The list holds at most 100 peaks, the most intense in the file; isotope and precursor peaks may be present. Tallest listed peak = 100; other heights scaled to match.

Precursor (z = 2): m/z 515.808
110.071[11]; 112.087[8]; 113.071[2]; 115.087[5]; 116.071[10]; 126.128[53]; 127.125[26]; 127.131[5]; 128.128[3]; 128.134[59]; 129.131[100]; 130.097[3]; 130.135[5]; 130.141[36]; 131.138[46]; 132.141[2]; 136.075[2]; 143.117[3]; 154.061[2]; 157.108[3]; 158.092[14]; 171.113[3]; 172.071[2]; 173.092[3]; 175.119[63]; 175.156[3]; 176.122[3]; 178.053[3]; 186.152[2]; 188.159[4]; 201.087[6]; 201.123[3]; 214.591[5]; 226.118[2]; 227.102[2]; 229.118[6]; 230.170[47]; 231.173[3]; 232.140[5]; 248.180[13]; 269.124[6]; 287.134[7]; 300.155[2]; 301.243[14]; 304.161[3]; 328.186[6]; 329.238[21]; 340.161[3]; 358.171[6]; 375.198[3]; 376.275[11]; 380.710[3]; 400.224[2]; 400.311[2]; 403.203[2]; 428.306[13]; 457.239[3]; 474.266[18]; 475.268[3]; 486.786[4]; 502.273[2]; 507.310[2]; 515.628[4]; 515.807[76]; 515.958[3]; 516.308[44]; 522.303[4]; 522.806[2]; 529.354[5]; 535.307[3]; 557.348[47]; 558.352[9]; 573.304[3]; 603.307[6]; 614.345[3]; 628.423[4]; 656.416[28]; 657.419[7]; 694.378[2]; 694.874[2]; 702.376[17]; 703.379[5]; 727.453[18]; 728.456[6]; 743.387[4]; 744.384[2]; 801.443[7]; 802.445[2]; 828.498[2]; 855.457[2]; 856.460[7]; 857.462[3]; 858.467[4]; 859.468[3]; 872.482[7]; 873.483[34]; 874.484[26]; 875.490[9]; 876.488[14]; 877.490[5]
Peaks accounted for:
175.119 y1 +R
304.161 y2 +E
375.198 y3 +A
474.266 y4 +V
603.307 y5 +E
702.376 y6 +V
329.238 b1 +[TMT6plex]-V
428.306 b2 +V
557.348 b3 +E
656.416 b4 +V
727.453 b5 +A
157.108 y1-H2O
158.092 y1-NH3
287.134 y2-NH3
358.171 y3-NH3
457.239 y4-NH3
301.243 a1
400.311 a2
529.354 a3
628.423 a4
515.807 precursor++
143.117 int VA-CO
171.113 int VA
173.092 int AE-CO
201.087 int AE
201.123 int VE-CO
229.118 int VE
300.155 int EVA
328.186 int VEV
112.087 imm. R-NH3
230.170 cleaved tag
126.128 tag reporter
127.125 tag reporter
127.131 tag reporter
128.128 tag reporter
128.134 tag reporter
129.131 tag reporter
130.135 tag reporter
130.141 tag reporter
131.138 tag reporter
132.141 tag reporter iso1
176.122 y1 iso1
231.173 cleaved tag iso1
475.268 y4 iso1
516.308 precursor++ iso1
558.352 b3 iso1
657.419 b4 iso1
703.379 y6 iso1
728.456 b5 iso1
Possible peptides:
  [TMT6plex]-VVEVAER [99%]
PTMs: a TMT 6/10/11-plex tag on the N-terminus; Calculated monoisotopic mass: 1029.6021 Da; Explained intensity: 76%; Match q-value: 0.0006; Neutral mass: 1029.601 Da

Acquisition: Enzyme used for proteolysis: trypsin.